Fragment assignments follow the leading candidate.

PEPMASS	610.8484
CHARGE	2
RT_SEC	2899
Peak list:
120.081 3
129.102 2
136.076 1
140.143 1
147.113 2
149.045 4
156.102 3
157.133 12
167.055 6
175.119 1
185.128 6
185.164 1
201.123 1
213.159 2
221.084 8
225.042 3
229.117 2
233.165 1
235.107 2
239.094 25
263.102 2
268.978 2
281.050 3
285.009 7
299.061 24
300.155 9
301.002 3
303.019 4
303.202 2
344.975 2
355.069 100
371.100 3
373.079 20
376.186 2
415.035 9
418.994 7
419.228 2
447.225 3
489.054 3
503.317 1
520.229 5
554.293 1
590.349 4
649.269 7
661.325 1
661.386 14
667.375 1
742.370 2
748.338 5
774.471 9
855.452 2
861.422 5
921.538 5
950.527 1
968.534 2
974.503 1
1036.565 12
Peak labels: imm. F 120.081 | y1-18 129.102 | y1 147.113 | a2 157.133 | b2 185.128 | b3 300.155 | y3 303.202 | internal LDF 376.186 | a4 419.228 | b4 447.225 | y4 503.317 | y5 590.349 | y6 661.386 | y7 774.471 | y8 921.538 | y9 1036.565
Leading candidate: ALDFIASK[+72.0211]GVK
Certainty: 90%
Chemical formula: C56H93N13O17
Theoretical neutral mass: 1219.6812 Da

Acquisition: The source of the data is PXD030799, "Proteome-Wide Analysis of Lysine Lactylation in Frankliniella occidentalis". Sample species: Frankliniella sp. BIOUG14947-G11. Sample details: material: whole insect; extract: anti-lactyllysine immunoaffinity enrichment. The peptides result from digestion with trypsin. Acquisition details: instrument Q Exactive HF, fragmentation HCD.